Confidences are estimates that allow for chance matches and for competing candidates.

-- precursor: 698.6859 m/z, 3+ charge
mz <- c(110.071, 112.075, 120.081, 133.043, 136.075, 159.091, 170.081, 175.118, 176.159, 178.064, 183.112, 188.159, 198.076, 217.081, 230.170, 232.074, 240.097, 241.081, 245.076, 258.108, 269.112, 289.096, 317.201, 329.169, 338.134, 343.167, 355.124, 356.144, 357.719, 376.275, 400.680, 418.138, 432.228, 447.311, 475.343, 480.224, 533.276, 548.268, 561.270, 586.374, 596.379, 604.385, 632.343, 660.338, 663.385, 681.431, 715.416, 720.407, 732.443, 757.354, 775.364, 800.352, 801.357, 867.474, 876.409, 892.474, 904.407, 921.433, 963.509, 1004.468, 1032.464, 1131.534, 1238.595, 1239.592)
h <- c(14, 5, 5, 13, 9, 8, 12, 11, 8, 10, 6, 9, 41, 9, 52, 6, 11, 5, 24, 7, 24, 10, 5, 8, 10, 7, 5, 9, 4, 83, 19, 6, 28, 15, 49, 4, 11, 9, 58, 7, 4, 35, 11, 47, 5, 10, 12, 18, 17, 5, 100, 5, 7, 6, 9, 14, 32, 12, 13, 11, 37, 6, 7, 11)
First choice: [+229.1629]-SDEVDEQVAC[+57.0215]QEVK[+229.1629] (0.99)
Modifications: a TMT 6/10/11-plex tag on the N-terminus, carbamidomethylation on C10 and a TMT 6/10/11-plex tag on K14
Calculated mass: 2093.0352 Da
Precursor error: +0.3 ppm
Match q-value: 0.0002
Protein match: A-kinase anchor protein 12 (AKAP12, Q02952)
Measured neutral mass: 2093.036 Da
Residues whose order the peaks leave open: none
Peak annotations: 133.043 immonium C(cam), 217.081 int DE-CO, 230.170 whole tag, 232.074 int AC[+57.0215], 240.097 int EQ-H2O, 245.076 int DE, 258.108 int EQ, 289.096 int C[+57.0215]Q, 317.201 b(1), 357.719 y(4)-H2O++, 376.275 y(1), 418.138 int C[+57.0215]QE, 432.228 b(2), 475.343 y(2), 533.276 a(3), 561.270 b(3), 586.374 y(3)-H2O, 604.385 y(3), 632.343 a(4), 660.338 b(4), 715.416 y(4)-NH3, 732.443 y(4), 757.354 b(5)-H2O, 775.364 b(5), 876.409 a(6), 892.474 y(5), 904.407 b(6), 963.509 y(6), 1004.468 a(7), 1032.464 b(7), 1131.534 b(8)

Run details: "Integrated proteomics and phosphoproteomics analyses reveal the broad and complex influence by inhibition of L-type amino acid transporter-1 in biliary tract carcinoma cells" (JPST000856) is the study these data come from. This one is from Homo sapiens. Recorded for this sample: strain: KKU-213; material: biliary tract cancer cells; extract: whole proteome. Proteolysis: trypsin. Instrument: Q Exactive.